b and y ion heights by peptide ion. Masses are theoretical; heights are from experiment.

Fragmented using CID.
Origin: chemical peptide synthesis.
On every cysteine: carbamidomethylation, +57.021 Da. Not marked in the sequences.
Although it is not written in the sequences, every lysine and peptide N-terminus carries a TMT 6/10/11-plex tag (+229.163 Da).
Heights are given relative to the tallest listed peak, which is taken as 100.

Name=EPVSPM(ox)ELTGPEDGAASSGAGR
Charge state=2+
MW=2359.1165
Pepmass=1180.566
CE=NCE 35
1) 359.2128,12.00 = b1
2) 360.1990,2.00 = y4
3) 447.2310,2.00 = y5
4) 456.2656,4.00 = b2
5) 534.2631,4.00 = y6
6) 555.3340,14.00 = b3
7) 605.3002,5.00 = y7
8) 642.3660,18.01 = b4
9) 673.3207,1.00 = y15++
10) 676.3373,2.00 = y8
11) 733.3588,100.00 = y9
12) 848.3857,14.00 = y10
13) 859.8862,4.00 = y18++
14) 886.4542,2.00 = b6
15) 903.4022,4.00 = y19++
16) 977.4283,3.00 = y11
17) 1001.4628,24.00 = y21++
18) 1015.4968,9.00 = b7
19) 1074.4811,15.00 = y12
20) 1128.5808,10.00 = b8
21) 1131.5026,32.01 = y13
22) 1229.6285,10.00 = b9
23) 1232.5502,17.00 = y14
24) 1286.6500,4.00 = b10
25) 1345.6343,12.00 = y15
26) 1474.6769,4.00 = y16
27) 1512.7454,6.00 = b12
28) 1621.7123,1.00 = y17
29) 1627.7722,49.00 = b13
30) 1684.7937,1.00 = b14
31) 1718.7650,15.00 = y18
32) 1805.7970,9.00 = y19
33) 1826.8679,3.00 = b16
34) 1913.9000,1.00 = b17

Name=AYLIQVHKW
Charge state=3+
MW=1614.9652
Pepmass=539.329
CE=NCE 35
1) 205.0972,2.63 = y1
2) 301.2073,2.63 = b1
3) 350.2106,63.17 = y3++
4) 399.7448,21.06 = y4++
5) 464.2707,15.79 = b2
6) 520.3162,7.90 = y6++
7) 527.8160,36.86 = b7++
8) 562.3550,100.00 = y2
9) 576.8582,5.27 = y7++
10) 577.3547,81.62 = b3
11) 658.3898,5.27 = y8++
12) 690.4388,55.27 = b4
13) 699.4139,84.25 = y3
14) 706.4449,10.53 = b8++
15) 798.4824,26.32 = y4
16) 818.4974,63.17 = b5
17) 917.5658,55.27 = b6
18) 926.5410,5.27 = y5

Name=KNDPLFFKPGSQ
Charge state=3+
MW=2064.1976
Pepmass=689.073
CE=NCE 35
1) 351.2392,2.00 = b2++
2) 373.2239,1.00 = y5++
3) 388.1827,5.00 = y4
4) 408.7526,100.00 = b3++
5) 513.8210,4.00 = b5++
6) 587.4281,7.00 = b1
7) 660.8895,5.00 = b7++
8) 745.4406,3.00 = y5
9) 816.4980,4.00 = b3
10) 839.5184,22.00 = b8++
11) 892.5090,3.00 = y6
12) 1039.5774,3.00 = y7
13) 1249.7142,24.00 = y9

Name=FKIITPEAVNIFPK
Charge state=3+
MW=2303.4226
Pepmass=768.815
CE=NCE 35
1) 310.7021,1.00 = y3++
2) 367.7519,4.00 = b2++
3) 376.2757,23.00 = y1
4) 377.2386,6.00 = b1
5) 424.2656,8.00 = y5++
6) 473.3285,100.00 = y2
7) 480.8360,18.99 = b4++
8) 509.3184,6.00 = y7++
9) 531.3598,28.00 = b5++
10) 579.8862,2.00 = b6++
11) 620.3969,74.02 = y3
12) 622.3660,12.00 = y9++
13) 644.4075,25.00 = b7++
14) 672.8899,1.00 = y10++
15) 679.9260,50.00 = b8++
16) 729.4603,60.01 = b9++
17) 733.4810,21.00 = y4
18) 734.4965,7.00 = b2
19) 786.4817,89.99 = b10++
20) 843.0237,75.98 = b11++
21) 847.5806,31.01 = b3
22) 916.5579,34.01 = b12++
23) 946.5923,8.00 = y6
24) 960.6647,7.00 = b4
25) 964.6029,2.00 = y13++
26) 1017.6295,6.00 = y7
27) 1061.7123,18.01 = b5
28) 1243.7247,8.00 = y9
29) 1287.8077,2.00 = b7
30) 1344.7725,3.00 = y10
31) 1358.8448,3.00 = b8
32) 1457.9132,4.00 = b9
33) 1571.9562,1.00 = b10

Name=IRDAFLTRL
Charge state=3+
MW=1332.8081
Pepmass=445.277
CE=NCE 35
1) 250.1813,16.66 = b2++
2) 307.6948,100.00 = b3++
3) 343.2543,8.33 = b1
4) 389.2507,16.66 = y3
5) 416.7476,8.33 = b5++
6) 473.2896,16.66 = b6++
7) 502.3347,33.33 = y4
8) 523.8134,16.66 = b7++
9) 649.4032,8.33 = y5
10) 720.4403,41.67 = y6

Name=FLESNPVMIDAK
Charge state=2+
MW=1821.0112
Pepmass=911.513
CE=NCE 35
1) 376.2757,15.00 = y1
2) 377.2386,22.00 = b1
3) 447.3128,100.00 = y2
4) 490.3227,18.01 = b2
5) 562.3398,26.00 = y3
6) 619.3653,46.00 = b3
7) 675.4238,20.00 = y4
8) 706.3973,21.00 = b4
9) 723.3972,3.00 = y11++
10) 806.4644,26.00 = y5
11) 820.4402,77.00 = b5
12) 917.4930,5.00 = b6
13) 1002.5855,81.01 = y7
14) 1016.5614,24.00 = b7
15) 1116.6284,16.00 = y8
16) 1147.6019,21.00 = b8
17) 1203.6605,33.01 = y9
18) 1260.6859,20.00 = b9
19) 1332.7031,18.01 = y10
20) 1375.7129,74.02 = b10
21) 1445.7871,14.00 = y11
22) 1446.7500,14.00 = b11

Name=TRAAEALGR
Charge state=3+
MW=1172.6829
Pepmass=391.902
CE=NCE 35
1) 116.5738,2.00 = y2++
2) 173.1159,7.00 = y3++
3) 175.1190,22.00 = y1
4) 208.6344,1.00 = y4++
5) 232.1404,26.00 = y2
6) 244.1631,37.01 = b2++
7) 273.1557,1.00 = y5++
8) 279.6817,6.00 = b3++
9) 308.6743,2.00 = y6++
10) 315.2003,11.00 = b4++
11) 331.2179,7.00 = b1
12) 344.1928,2.00 = y7++
13) 345.2245,37.01 = y3
14) 379.7216,64.01 = b5++
15) 415.2401,42.99 = b6++
16) 416.2616,91.02 = y4
17) 422.2434,5.00 = y8++
18) 471.7821,70.02 = b7++
19) 487.3190,6.00 = b2
20) 500.2929,100.00 = b8++
21) 545.3042,31.01 = y5
22) 558.3561,5.00 = b3
23) 616.3413,14.00 = y6
24) 629.3932,1.00 = b4
25) 687.3784,14.00 = y7
26) 758.4358,2.00 = b5
27) 829.4730,6.00 = b6

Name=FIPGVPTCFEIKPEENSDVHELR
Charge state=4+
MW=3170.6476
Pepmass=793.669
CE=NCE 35
1) 288.2030,2.67 = y2
2) 327.1901,1.33 = y5++
3) 377.2386,2.67 = b1
4) 417.2456,1.33 = y3
5) 485.2411,1.33 = y8++
6) 490.3227,13.33 = b2
7) 554.3045,5.33 = y4
8) 561.2951,2.67 = y12+++
9) 598.9897,2.67 = y13+++
10) 642.0040,2.67 = y14+++
11) 644.3969,13.33 = b4
12) 653.3729,4.00 = y5
13) 662.8101,8.00 = y11++
14) 691.0268,5.33 = y15+++
15) 743.4653,100.00 = b5
16) 744.3703,62.65 = y16+++
17) 768.3999,2.67 = y6
18) 778.0529,9.33 = y17+++
19) 841.4390,25.34 = y12++
20) 843.4266,2.67 = y19+++
21) 855.4319,1.33 = y7
22) 894.7847,2.67 = y21+++
23) 897.9810,21.34 = y13++
24) 919.1437,2.67 = b20+++
25) 924.5283,16.00 = b12++
26) 932.4794,2.67 = y22+++
27) 941.5658,4.00 = b7
28) 962.5023,29.32 = y14++
29) 969.4749,2.67 = y8
30) 1036.0365,24.00 = y15++
31) 1037.5760,13.33 = b14++
32) 1098.5175,2.67 = y9
33) 1101.5964,4.00 = b8
34) 1116.0519,12.00 = y16++
35) 1166.5757,8.00 = y17++
36) 1215.1021,20.00 = y18++
37) 1324.6128,21.34 = y11

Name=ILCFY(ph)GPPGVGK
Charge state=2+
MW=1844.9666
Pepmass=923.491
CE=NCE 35
1) 343.2543,42.99 = b1
2) 376.2757,24.00 = y1
3) 392.2499,3.00 = y6++
4) 433.2972,66.99 = y2
5) 456.3383,54.00 = b2
6) 532.3656,18.99 = y3
7) 589.3871,17.00 = y4
8) 615.8097,7.00 = y9++
9) 616.3690,52.00 = b3
10) 686.4398,38.99 = y5
11) 695.8250,3.00 = y10++
12) 752.3671,5.00 = y11++
13) 763.4374,48.00 = b4
14) 783.4926,91.02 = y6
15) 840.5141,100.00 = y7
16) 1006.4670,72.02 = b5
17) 1063.4885,77.00 = b6
18) 1083.5437,37.01 = y8
19) 1160.5413,16.00 = b7
20) 1230.6122,54.98 = y9
21) 1257.5940,5.00 = b8
22) 1314.6155,22.00 = b9
23) 1390.6428,26.00 = y10
24) 1413.6840,66.99 = b10
25) 1470.7054,18.99 = b11
26) 1503.7268,66.02 = y11

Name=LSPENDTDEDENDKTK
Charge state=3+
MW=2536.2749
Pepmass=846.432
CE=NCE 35
1) 343.2543,16.00 = b1
2) 376.2757,9.00 = y1
3) 417.7943,81.98 = y3++
4) 430.2863,22.00 = b2
5) 475.3078,6.00 = y4++
6) 477.3234,9.00 = y2
7) 532.3292,23.00 = y5++
8) 596.8505,100.00 = y6++
9) 654.3640,15.00 = y7++
10) 656.3817,15.00 = b4
11) 718.8853,83.98 = y8++
12) 770.4246,6.00 = b5
13) 776.3987,5.00 = y9++
14) 826.9226,68.99 = y10++
15) 834.5813,15.00 = y3
16) 884.4361,4.00 = y11++
17) 885.4515,50.00 = b6
18) 941.4575,24.00 = y12++
19) 949.6083,3.00 = y4
20) 986.4992,2.00 = b7
21) 1005.9788,4.00 = y13++
22) 1030.9867,12.00 = b14++
23) 1054.5052,73.00 = y14++
24) 1063.6511,6.00 = y5
25) 1081.5105,10.00 = b15++
26) 1098.0212,52.98 = y15++
27) 1101.5261,39.99 = b8
28) 1192.6937,71.00 = y6
29) 1230.5687,7.00 = b9
30) 1307.7207,2.00 = y7
31) 1345.5957,38.99 = b10
32) 1436.7633,3.00 = y8
33) 1474.6383,7.00 = b11
34) 1588.6812,2.00 = b12
35) 1652.8379,1.00 = y10
36) 1703.7081,25.00 = b13

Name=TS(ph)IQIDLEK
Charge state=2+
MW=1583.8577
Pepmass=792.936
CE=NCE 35
1) 331.2179,9.00 = b1
2) 376.2757,29.00 = y1
3) 487.7896,2.00 = y6++
4) 498.2162,10.00 = b2
5) 505.3183,13.00 = y2
6) 611.3003,5.00 = b3
7) 618.4024,100.00 = y3
8) 733.4293,33.01 = y4
9) 739.3589,21.00 = b4
10) 846.5134,26.00 = y5
11) 852.4429,18.99 = b5
12) 967.4699,47.00 = b6
13) 974.5720,41.99 = y6
14) 1080.5540,6.00 = b7
15) 1087.6560,43.99 = y7
16) 1209.5966,11.00 = b8
17) 1254.6544,3.00 = y8

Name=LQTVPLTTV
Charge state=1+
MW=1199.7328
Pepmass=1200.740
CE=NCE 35
1) 343.2543,4.00 = b1
2) 471.3128,24.00 = b2
3) 530.3184,6.00 = y5
4) 572.3605,45.00 = b3
5) 671.4290,100.00 = b4
6) 768.4817,3.00 = b5
7) 858.4931,1.00 = y8
8) 881.5658,11.00 = b6
9) 982.6135,8.00 = b7
10) 1083.6611,3.00 = b8

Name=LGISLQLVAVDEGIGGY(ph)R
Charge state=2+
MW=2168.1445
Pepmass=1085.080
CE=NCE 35
1) 343.2543,6.00 = b1
2) 400.2757,9.00 = b2
3) 418.1486,2.00 = y2
4) 475.1701,6.00 = y3
5) 513.3598,8.00 = b3
6) 523.2211,2.00 = y9++
7) 532.1915,6.00 = y4
8) 558.7397,3.00 = y10++
9) 600.3918,8.00 = b4
10) 608.2739,1.00 = y11++
11) 645.2756,4.00 = y5
12) 664.8159,1.00 = y12++
13) 702.2971,20.00 = y6
14) 713.4759,7.00 = b5
15) 728.8452,39.99 = y13++
16) 785.3873,9.00 = y14++
17) 828.9033,6.00 = y15++
18) 831.3397,17.00 = y7
19) 841.5345,21.00 = b6
20) 885.4453,4.00 = y16++
21) 913.9561,13.00 = y17++
22) 946.3666,27.00 = y8
23) 954.6185,31.01 = b7
24) 1045.4351,89.01 = y9
25) 1053.6869,100.00 = b8
26) 1116.4722,22.00 = y10
27) 1124.7241,23.00 = b9
28) 1215.5405,15.00 = y11
29) 1223.7925,15.00 = b10
30) 1328.6246,12.00 = y12
31) 1338.8195,33.01 = b11
32) 1456.6832,1.00 = y13
33) 1467.8621,12.00 = b12
34) 1524.8834,4.00 = b13
35) 1569.7672,4.00 = y14
36) 1637.9675,7.00 = b14
37) 1656.7993,10.00 = y15
38) 1694.9890,3.00 = b15
39) 1752.0105,1.00 = b16
40) 1769.8833,2.00 = y16
41) 1826.9048,4.00 = y17
42) 1995.0402,3.00 = b17

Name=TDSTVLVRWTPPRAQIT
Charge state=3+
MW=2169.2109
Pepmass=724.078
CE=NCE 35
1) 331.2179,3.23 = b1
2) 343.2032,3.23 = y6++
3) 391.7296,1.61 = y7++
4) 446.2448,29.03 = b2
5) 533.2769,8.06 = b3
6) 535.2931,3.23 = y9++
7) 551.3269,41.94 = b8++
8) 588.3464,8.06 = y5
9) 613.3436,4.84 = y10++
10) 634.3245,12.90 = b4
11) 644.3666,9.68 = b9++
12) 662.8779,8.06 = y11++
13) 685.3992,14.51 = y6
14) 694.8904,51.61 = b10++
15) 733.3929,17.74 = b5
16) 743.4168,3.23 = b11++
17) 782.4519,41.94 = y7
18) 791.9432,4.84 = b12++
19) 819.4779,4.84 = y14++
20) 846.4770,20.97 = b6
21) 862.9940,100.00 = y15++
22) 869.9937,4.84 = b13++
23) 883.4996,22.58 = y8
24) 905.5123,3.23 = b14++
25) 920.5074,14.51 = y16++
26) 945.5454,12.90 = b7
27) 969.5416,3.23 = b15++
28) 1026.0836,3.23 = b16++
29) 1069.5789,22.58 = y9
30) 1101.6465,1.61 = b8
31) 1388.7736,1.61 = b10